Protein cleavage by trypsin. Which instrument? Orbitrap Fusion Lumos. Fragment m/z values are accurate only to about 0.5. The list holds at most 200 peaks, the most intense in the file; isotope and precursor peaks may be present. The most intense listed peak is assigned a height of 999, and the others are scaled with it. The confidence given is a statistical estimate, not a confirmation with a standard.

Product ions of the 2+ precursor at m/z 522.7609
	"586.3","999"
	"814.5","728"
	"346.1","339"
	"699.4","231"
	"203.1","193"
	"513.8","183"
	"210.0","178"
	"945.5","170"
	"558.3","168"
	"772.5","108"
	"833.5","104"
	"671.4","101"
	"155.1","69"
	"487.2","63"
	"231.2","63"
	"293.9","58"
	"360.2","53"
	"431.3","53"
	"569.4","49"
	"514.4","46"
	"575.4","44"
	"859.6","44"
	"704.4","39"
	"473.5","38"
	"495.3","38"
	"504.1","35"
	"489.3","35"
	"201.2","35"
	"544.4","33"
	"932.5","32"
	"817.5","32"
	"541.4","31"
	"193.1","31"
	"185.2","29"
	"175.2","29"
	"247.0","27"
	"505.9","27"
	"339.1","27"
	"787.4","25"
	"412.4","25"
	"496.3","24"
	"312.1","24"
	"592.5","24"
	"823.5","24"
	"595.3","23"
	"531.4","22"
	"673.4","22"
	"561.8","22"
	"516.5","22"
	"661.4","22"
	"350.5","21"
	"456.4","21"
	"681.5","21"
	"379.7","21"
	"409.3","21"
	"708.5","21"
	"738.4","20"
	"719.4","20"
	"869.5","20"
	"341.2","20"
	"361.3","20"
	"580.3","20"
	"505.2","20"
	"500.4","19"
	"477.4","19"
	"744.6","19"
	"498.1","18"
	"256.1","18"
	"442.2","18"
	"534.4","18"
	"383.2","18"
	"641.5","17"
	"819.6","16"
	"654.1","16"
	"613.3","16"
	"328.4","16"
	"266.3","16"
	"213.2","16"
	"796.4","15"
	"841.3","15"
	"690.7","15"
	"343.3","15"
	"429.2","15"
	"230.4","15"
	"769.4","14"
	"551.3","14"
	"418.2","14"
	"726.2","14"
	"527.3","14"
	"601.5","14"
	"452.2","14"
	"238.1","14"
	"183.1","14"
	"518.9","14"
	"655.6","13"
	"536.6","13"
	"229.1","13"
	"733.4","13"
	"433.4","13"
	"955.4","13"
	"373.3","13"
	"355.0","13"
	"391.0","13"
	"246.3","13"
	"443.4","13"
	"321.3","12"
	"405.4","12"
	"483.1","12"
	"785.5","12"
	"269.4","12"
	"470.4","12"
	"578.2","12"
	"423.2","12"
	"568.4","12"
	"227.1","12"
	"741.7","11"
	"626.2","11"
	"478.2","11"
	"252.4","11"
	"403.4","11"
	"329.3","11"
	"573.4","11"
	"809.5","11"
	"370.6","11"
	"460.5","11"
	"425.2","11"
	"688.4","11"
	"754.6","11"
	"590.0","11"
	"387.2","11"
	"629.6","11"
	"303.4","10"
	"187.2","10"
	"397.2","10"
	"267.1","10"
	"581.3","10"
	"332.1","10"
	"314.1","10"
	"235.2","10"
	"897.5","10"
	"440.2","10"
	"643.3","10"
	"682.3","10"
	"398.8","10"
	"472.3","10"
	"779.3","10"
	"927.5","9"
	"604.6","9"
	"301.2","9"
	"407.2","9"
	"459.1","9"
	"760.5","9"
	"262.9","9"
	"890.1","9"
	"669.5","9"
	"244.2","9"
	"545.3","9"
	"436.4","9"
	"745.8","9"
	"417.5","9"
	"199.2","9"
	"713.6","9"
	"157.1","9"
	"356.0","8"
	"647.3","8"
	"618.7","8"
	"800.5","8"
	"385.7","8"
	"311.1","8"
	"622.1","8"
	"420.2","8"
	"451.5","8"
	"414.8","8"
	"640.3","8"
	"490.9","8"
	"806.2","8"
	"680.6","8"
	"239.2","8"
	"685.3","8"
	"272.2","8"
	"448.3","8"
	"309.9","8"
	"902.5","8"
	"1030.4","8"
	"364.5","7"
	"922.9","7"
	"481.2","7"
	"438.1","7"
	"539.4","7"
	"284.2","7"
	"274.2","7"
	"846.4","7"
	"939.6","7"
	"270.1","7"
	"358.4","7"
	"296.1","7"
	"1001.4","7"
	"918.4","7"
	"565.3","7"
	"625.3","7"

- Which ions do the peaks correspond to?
  y1+ +R: 175.2
y3+ +NA: 360.2
y4+ +E: 489.3
y5+ +P: 586.3
y6+ +I: 699.4
y7+ +D: 814.5
y8+ +M: 945.5
b2+ +VM: 231.2
b3+ +D: 346.1
y5-NH3+: 569.4
y6-H2O+: 681.5
a2+: 203.1
a4+: 431.3
p-H2O++: 513.8
y6-H2O+ M+1: 682.3

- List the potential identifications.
  VMDIPENAR
Confidence in the match: 0.99